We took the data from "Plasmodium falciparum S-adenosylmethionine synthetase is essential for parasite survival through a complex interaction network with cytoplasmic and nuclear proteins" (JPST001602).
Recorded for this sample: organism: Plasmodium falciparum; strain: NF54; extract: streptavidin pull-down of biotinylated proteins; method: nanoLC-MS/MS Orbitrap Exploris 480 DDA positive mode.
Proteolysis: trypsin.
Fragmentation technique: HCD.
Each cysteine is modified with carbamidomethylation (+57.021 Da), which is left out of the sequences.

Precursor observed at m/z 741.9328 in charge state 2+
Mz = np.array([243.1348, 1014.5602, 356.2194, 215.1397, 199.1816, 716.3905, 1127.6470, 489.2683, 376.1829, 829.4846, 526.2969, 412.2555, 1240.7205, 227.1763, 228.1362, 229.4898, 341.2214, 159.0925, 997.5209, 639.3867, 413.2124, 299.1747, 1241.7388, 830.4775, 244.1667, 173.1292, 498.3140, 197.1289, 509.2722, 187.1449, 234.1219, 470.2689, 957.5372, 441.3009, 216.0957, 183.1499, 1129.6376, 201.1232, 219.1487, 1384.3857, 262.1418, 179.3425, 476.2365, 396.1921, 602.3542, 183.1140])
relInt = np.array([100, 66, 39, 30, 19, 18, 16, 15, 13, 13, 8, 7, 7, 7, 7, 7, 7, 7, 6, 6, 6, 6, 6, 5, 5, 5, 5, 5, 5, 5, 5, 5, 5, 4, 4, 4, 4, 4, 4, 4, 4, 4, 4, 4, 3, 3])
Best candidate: LELIGQINILNDK 99%
Mods: none
Molecular formula: C66H115N17O21
Precursor error: +3.8 ppm
Neutral mass: 1481.851 Da
Stretches of unproven order: L1-E2, D12-K13
Fragment annotation:
262.1418 y2+
376.1829 y3+
489.2683 y4+
602.3542 y5+
716.3905 y6+
829.4846 y7+
957.5372 y8+
1014.5602 y9+
1127.6470 y10+
1240.7205 y11+
243.1348 b2+
356.2194 b3+
470.2689 y8-H2O++
997.5209 y9-NH3+
215.1397 a2+
199.1816 int(LI-CO)
227.1763 int(LI)
228.1362 int(IN)
299.1747 int(IGQ)
341.2214 int(INI)
412.2555 int(LIGQ)
413.2124 int(GQIN)